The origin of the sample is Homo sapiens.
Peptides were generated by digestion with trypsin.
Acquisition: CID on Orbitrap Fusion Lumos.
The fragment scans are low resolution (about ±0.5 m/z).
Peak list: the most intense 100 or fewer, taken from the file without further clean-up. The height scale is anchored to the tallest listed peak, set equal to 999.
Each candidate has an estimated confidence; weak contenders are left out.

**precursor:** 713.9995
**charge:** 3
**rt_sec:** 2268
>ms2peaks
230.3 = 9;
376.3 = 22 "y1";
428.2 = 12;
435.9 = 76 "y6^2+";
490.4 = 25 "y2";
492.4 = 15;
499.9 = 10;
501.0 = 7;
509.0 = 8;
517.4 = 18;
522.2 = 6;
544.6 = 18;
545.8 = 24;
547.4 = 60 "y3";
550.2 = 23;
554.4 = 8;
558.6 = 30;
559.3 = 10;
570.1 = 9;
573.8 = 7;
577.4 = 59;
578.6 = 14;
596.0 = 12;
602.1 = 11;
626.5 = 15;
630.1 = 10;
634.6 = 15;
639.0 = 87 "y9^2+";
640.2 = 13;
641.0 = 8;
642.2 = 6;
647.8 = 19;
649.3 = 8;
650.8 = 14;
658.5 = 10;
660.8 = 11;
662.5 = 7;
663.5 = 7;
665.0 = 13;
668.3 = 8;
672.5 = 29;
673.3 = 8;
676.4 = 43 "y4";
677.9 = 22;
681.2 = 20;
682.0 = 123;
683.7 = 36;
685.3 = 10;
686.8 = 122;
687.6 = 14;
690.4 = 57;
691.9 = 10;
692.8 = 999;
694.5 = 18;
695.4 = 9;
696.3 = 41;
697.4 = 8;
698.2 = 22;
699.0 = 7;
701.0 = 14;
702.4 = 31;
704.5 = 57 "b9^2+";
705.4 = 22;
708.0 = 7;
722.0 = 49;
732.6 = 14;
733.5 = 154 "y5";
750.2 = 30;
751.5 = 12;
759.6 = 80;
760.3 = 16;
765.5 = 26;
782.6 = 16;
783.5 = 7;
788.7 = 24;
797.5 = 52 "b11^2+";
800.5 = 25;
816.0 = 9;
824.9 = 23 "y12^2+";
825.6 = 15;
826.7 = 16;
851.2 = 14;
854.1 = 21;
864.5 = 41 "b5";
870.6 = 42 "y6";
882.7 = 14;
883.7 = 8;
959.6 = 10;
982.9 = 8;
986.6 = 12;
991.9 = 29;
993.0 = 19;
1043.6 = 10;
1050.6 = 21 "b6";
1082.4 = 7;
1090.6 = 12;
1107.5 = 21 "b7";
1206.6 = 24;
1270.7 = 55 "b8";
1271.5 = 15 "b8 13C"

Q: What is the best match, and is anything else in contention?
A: [+229.1629]-M[+15.9949]DENEWGYHGEGNK[+229.1629]
Match confidence: 99%

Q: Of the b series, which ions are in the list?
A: b5, b6, b7, b8, b9 and b11.

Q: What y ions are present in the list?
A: y1, y2, y3, y4, y5, y6, y9 and y12.